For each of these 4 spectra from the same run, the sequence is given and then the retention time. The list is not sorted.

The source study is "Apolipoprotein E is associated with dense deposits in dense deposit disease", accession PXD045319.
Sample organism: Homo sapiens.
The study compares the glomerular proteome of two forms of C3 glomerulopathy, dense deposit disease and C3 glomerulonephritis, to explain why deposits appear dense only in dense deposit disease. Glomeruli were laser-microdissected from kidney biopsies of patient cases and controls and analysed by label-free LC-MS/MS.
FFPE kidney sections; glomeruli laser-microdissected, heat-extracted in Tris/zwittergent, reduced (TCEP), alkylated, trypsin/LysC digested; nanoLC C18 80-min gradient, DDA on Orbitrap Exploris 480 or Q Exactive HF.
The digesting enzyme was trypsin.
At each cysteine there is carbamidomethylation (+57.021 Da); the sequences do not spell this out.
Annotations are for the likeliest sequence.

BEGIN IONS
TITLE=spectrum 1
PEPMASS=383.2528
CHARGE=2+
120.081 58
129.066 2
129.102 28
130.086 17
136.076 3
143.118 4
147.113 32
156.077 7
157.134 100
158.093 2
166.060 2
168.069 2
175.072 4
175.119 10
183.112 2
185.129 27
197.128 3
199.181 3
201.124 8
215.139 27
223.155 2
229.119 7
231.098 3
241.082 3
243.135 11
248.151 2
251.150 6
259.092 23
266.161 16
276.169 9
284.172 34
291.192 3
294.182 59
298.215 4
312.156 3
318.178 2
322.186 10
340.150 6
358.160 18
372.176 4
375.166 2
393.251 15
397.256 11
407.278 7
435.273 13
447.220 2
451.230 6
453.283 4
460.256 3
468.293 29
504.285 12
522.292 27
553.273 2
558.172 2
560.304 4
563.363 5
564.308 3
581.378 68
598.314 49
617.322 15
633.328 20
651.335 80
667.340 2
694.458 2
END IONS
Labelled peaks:
| m/z | ion |
|---|---|
| 129.102 | y1-H2O |
| 130.086 | y1-NH3 |
| 147.113 | y1 |
| 157.134 | a2 |
| 185.129 | b2 |
| 266.161 | y2-H2O |
| 284.172 | y2 |
| 291.192 | y5++ |
| 298.215 | b3 |
| 322.186 | internal AIH |
| 397.256 | y3 |
| 435.273 | internal LAIH |
| 468.293 | y4 |
| 581.378 | y5 |
| 694.458 | y6 |
Interpretation: AILAIHK
Confidence: confident, 99%
tR = 23.8 min

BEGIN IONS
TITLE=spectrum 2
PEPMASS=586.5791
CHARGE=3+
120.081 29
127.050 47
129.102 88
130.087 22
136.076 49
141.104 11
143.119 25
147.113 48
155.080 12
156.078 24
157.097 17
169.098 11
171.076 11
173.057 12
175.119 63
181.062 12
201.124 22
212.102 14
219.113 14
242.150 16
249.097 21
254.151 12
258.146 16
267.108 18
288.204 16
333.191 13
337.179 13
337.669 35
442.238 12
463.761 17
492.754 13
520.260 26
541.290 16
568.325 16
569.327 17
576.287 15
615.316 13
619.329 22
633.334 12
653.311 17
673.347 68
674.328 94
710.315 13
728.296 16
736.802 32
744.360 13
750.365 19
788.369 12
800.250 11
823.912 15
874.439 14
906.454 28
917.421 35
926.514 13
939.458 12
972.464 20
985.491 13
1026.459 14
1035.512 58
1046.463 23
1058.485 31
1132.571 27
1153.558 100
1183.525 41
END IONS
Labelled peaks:
| m/z | ion |
|---|---|
| 173.057 | b2 |
| 175.119 | y1 |
| 258.146 | a3 |
| 288.204 | y2 |
| 337.179 | y5++ |
| 576.287 | y4 |
| 673.347 | y5 |
| 728.296 | y11-NH3++ |
| 736.802 | y11++ |
| 788.369 | y6 |
| 917.421 | y7 |
| 1046.463 | y8 |
| 1183.525 | y9 |
Interpretation: GDLCEHEEN[Deamidated]PCQLR
Confidence: fairly confident, 95%
Alternatives: GDLCEHEENPCQ[Deamidated]LR (doubtful, 5%)
tR = 19.9 min

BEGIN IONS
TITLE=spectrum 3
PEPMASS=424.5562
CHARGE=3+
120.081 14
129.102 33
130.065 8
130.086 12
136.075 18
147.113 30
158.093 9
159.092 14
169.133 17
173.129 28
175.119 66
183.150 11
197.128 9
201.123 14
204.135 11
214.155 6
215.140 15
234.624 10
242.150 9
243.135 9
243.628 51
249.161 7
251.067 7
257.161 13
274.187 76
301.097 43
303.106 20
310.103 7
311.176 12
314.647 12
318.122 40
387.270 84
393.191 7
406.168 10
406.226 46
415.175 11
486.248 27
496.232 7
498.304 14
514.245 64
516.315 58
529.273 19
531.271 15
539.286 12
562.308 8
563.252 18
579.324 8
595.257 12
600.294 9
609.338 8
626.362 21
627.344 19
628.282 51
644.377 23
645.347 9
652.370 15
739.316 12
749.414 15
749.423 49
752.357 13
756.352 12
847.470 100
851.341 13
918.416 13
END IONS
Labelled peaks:
| m/z | ion |
|---|---|
| 158.093 | y1-NH3 |
| 169.133 | internal PV-CO |
| 175.119 | y1 |
| 197.128 | internal PV |
| 215.140 | internal EI-CO |
| 243.135 | internal EI |
| 257.161 | y2-NH3 |
| 274.187 | y2 |
| 301.097 | b2-NH3 |
| 314.647 | b5++ |
| 318.122 | b2 |
| 387.270 | y3 |
| 415.175 | b3 |
| 486.248 | a4 |
| 496.232 | b4-H2O |
| 498.304 | y4-H2O |
| 514.245 | b4 |
| 516.315 | y4 |
| 600.294 | a5 |
| 626.362 | y5-H2O |
| 627.344 | y5-NH3 |
| 628.282 | b5 |
| 644.377 | y5 |
| 739.316 | b6-NH3 |
| 756.352 | b6 |
Interpretation: CR[Deamidated]PVNQEIVR
Confidence: fairly confident, 90%
tR = 17.0 min

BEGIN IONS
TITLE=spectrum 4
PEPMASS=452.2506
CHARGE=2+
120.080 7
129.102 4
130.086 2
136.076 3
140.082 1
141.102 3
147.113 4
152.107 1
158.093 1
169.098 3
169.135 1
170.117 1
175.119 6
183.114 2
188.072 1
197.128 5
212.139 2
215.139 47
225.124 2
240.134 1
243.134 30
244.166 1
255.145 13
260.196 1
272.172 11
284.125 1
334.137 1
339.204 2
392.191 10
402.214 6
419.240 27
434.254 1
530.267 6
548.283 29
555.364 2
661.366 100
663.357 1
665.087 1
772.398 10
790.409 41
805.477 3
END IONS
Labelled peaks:
| m/z | ion |
|---|---|
| 120.080 | imm(F) |
| 158.093 | y1-NH3 |
| 175.119 | y1 |
| 215.139 | a2 |
| 225.124 | b2-H2O |
| 243.134 | b2 |
| 255.145 | y2-NH3 |
| 272.172 | y2 |
| 402.214 | y3-NH3 |
| 419.240 | y3 |
| 548.283 | y4 |
| 661.366 | y5 |
| 772.398 | y6-H2O |
| 790.409 | y6 |
Interpretation: LELQ[Deamidated]FPR
Confidence: confident, 99%
tR = 46.4 min